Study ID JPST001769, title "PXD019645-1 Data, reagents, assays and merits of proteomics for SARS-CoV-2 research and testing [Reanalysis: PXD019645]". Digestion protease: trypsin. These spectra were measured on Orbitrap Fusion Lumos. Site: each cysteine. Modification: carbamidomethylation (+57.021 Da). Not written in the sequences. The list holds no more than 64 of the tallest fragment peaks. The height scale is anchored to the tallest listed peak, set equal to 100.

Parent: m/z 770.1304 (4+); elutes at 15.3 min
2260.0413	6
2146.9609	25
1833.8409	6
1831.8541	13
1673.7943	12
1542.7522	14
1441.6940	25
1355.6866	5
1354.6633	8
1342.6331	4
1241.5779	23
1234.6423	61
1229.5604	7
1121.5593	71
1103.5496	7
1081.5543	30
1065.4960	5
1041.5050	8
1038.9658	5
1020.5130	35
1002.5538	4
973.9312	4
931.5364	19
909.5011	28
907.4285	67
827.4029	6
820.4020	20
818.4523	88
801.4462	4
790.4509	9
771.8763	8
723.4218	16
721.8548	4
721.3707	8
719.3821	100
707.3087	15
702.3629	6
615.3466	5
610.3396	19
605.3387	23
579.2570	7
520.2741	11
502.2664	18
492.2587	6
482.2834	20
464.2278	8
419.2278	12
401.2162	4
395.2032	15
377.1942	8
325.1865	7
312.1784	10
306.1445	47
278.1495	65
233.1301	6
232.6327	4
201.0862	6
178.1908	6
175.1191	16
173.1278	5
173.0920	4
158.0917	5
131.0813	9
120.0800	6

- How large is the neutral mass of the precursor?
  M = (m/z − 1.00728) × 4 = 3076.492 Da.

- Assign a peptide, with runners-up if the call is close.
  #1 HGLSPLNVIAEDGTMTSLCGDWLQGLHR (99%)

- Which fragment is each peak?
  y1-NH3 (158.09), internal AE-CO (173.09), y1 (175.12), internal AE (201.09), y4-NH3 2+ (233.13), y2 (312.18), internal PLN (325.19), b4-H2O (377.19), b4 (395.20), b8-NH3 2+ (401.22), y4 (482.28), b5 (492.26), b6 (605.34), y5 (610.34), b7-NH3 (702.36), b7 (719.38), y6 (723.42), y13 2+ (771.88), a8 (790.45), b8 (818.45), y16-H2O 2+ (907.43), y7 (909.50), b9 (931.54), y17 2+ (973.93), y9 (1081.55), y10 (1241.58), y11 (1354.66), y12 (1441.69), y13 (1542.75), y14 (1673.79), y16 (1831.85), y19 (2146.96), y20 (2260.04)